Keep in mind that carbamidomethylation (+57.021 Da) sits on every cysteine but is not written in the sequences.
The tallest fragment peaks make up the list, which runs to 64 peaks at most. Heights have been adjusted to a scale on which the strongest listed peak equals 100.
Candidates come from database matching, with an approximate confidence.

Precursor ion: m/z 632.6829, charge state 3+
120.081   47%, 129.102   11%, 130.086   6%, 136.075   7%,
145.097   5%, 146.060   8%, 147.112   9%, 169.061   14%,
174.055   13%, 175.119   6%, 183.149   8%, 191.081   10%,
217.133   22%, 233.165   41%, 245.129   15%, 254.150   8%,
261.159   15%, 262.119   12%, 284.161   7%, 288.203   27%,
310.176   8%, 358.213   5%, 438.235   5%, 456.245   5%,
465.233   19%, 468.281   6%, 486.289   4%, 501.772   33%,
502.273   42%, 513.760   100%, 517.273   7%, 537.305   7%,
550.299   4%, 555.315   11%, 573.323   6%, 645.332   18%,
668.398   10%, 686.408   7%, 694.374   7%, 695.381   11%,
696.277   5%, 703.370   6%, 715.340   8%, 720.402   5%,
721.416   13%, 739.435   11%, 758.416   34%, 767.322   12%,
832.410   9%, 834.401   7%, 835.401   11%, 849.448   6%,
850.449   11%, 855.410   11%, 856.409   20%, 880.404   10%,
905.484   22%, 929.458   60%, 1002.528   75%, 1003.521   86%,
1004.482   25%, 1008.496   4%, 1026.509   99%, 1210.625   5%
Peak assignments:
- 513.760: y9++
- 1026.509: y9
- 929.458: y8
- 465.233: y8++
- 739.435: b8-H2O
- 129.102: y1-H2O
- 555.315: b6-H2O
- 668.398: b7-H2O
- 832.410: y7
- 147.112: y1
- 254.150: b3-H2O
- 686.408: b7
- 703.370: y6
- 130.086: y1-NH3
- 573.323: b6
- 456.245: b5-H2O
- 1210.625: y11
- 145.097: a2
- 1008.496: y9-H2O
Potential peptides:
* ATVTTVIALPPEEENALK (0.90)
Modifications: none; Formula: C84H142N20O29; Monoisotopic mass: 1895.0252 Da; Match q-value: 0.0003; Protein's organism: Pisum sativum; Measured neutral mass: 1895.027 Da; Stretches of unproven order: A1-V6, A8-L9, E13-L17
Likely also present: GENKEYLPIEGLAAFNK/3 at m/z 631.66, with y5 550.299, y7 720.402, b7 834.401, y8 849.448

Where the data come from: The sample was taken from Lathyrus oleraceus. Sample details: material: chloroplast membrane fraction; extract: sucrose gradient membrane fraction, in-gel tryptic digest. Proteolysis: trypsin. Note that the instrument was Orbitrap Eclipse.